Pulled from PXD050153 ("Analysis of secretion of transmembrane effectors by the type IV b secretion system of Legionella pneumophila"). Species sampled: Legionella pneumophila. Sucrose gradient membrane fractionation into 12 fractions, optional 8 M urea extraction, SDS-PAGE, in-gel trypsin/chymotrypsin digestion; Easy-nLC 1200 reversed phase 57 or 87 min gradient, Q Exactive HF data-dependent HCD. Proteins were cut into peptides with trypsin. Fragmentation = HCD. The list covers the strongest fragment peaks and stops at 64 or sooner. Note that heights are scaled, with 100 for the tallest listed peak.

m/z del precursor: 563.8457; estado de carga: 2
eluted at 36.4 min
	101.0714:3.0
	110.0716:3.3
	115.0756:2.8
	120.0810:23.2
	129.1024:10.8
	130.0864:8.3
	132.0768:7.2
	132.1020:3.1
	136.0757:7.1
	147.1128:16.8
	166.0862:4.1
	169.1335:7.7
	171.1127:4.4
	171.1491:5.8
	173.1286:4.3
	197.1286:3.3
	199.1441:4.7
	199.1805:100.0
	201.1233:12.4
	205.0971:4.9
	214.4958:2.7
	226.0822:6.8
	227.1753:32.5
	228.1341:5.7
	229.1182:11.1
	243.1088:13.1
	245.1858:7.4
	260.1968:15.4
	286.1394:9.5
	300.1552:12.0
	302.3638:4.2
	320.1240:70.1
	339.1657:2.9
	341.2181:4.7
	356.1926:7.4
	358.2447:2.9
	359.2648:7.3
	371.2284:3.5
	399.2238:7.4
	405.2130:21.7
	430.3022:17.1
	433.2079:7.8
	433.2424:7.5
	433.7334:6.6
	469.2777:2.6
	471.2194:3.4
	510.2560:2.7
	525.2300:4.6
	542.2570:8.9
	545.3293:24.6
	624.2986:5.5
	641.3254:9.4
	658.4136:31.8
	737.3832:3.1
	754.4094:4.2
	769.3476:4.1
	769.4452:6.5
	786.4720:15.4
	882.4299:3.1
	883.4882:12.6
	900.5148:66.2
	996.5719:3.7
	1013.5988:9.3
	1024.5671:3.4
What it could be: {"LLNQLDAVLK": "firm"}
Monoisotopic mass: 1125.6758 Da
Matched intensity: 63%
Backbone bonds with an ion: 9 of 9
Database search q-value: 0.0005
Measured neutral mass: 1125.677 Da
Termini: one end was not made by the enzyme
Marked peaks:
199.1805: a2
900.5148: y8
227.1753: b2
658.4136: y6
545.3293: y5
430.3022: y4
147.1128: y1
260.1968: y2
786.4720: y7
243.1088: internal NQ
883.4882: y8-17
201.1233: internal LD-28
300.1552: internal LDA
229.1182: internal LD
129.1024: y1-18
286.1394: internal DAV
1013.5988: y9
130.0864: y1-17
356.1926: internal LNQ
399.2238: internal LDAV
359.2648: y3
769.4452: y7-17
228.1341: internal LN
341.2181: b3
171.1127: internal AV
996.5719: y9-17
471.2194: internal NQLD
101.0714: imm. Q
469.2777: b4